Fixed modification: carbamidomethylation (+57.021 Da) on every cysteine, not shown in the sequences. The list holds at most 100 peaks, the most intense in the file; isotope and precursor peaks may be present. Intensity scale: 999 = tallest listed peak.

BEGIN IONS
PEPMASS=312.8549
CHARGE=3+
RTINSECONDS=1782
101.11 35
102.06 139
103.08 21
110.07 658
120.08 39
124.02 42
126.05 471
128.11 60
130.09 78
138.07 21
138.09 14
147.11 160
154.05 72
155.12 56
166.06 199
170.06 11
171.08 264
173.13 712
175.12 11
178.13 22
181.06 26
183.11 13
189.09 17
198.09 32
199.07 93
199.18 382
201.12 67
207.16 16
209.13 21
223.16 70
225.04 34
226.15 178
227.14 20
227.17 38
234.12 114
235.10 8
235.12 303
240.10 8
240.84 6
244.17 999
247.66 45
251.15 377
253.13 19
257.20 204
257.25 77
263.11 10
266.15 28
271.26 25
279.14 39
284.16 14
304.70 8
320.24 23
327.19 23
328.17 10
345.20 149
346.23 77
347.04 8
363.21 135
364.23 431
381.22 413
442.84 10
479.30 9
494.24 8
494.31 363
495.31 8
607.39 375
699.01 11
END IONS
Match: ESIIIHPK
Posterior probability: 0.99
Other contenders: n/a
Modifications: none
Chemical formula: C43H73N11O12
Precursor mass error: -1.2 ppm
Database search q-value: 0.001
Fragment annotation:
| m/z | ion |
|---|---|
| 147.11 | y1 |
| 244.17 | y2 |
| 381.22 | y3 |
| 494.31 | y4 |
| 247.66 | y4++ |
| 607.39 | y5 |
| 130.09 | y1-NH3 |
| 226.15 | y2-H2O |
| 227.14 | y2-NH3 |
| 363.21 | y3-H2O |
| 199.07 | b2-H2O |
| 102.06 | a1 |
| 189.09 | a2 |
| 173.13 | int(SI-CO) |
| 183.11 | int(SI-H2O) |
| 199.18 | int(II-CO) |
| 201.12 | int(SI) |
| 223.16 | int(IH-CO) |
| 227.17 | int(II) |
| 235.12 | int(HP) |
| 251.15 | int(IH) |
| 364.23 | int(IIH) |
| 101.11 | immonium K |
| 110.07 | immonium H |
| 495.31 | y4 iso1 |

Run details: Experimental condition: material: cell pellet. Enzyme used for proteolysis: trypsin. The spectra were recorded on Q Exactive.